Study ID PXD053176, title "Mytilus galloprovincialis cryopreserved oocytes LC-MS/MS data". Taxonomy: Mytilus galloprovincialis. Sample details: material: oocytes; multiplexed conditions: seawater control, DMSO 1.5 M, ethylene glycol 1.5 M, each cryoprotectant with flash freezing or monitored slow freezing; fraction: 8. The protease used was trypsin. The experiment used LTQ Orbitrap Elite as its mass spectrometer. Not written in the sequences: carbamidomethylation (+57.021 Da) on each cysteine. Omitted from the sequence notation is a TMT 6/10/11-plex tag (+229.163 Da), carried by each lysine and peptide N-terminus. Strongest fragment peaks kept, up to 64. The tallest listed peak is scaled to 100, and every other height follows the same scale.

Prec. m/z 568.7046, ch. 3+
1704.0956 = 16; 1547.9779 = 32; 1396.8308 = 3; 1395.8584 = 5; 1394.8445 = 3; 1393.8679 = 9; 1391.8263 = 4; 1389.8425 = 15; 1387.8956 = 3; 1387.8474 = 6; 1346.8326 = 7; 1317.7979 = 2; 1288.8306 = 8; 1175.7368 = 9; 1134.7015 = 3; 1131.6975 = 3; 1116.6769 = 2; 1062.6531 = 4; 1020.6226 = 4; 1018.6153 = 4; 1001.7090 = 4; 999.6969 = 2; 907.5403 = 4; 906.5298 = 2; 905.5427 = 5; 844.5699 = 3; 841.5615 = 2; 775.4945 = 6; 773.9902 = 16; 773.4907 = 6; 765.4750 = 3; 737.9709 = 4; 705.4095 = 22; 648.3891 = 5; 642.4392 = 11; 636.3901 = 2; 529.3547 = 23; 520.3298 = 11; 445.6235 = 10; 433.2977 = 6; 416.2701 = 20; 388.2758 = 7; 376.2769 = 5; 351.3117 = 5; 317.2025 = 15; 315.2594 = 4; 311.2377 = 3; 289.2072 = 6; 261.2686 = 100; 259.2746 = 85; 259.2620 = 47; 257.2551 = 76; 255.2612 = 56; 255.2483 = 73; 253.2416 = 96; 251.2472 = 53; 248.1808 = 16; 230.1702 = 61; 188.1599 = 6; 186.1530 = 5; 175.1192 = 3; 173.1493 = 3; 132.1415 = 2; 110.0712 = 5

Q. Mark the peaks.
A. 376.28 [y1] | 433.30 [y2] | 520.33 [y3] | 648.39 [y4] | 705.41 [y5] | 1288.83 [y8] | 1387.90 [y9] | 317.20 [b1] | 416.27 [b2] | 529.35 [b3] | 642.44 [b4] | 999.70 [b5] | 289.21 [a1] | 388.28 [a2] | 1704.10 [prec] | 230.17 [intact tag]

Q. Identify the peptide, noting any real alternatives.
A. SVIIKGQSGK
Reliability: strong, 90%

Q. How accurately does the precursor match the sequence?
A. Referenced to the computed m/z of 568.7044, the error is +0.3 ppm.

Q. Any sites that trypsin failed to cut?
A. 1 altogether: after K5.

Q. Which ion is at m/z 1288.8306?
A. mz=1288.8306; ion=y8; description=the last 8 residues (IIKGQSGK), charge 1+

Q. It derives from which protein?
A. Vitellogenin (MGAL_10B083961, A0A8B6F3S5), residues 2343 to 2352.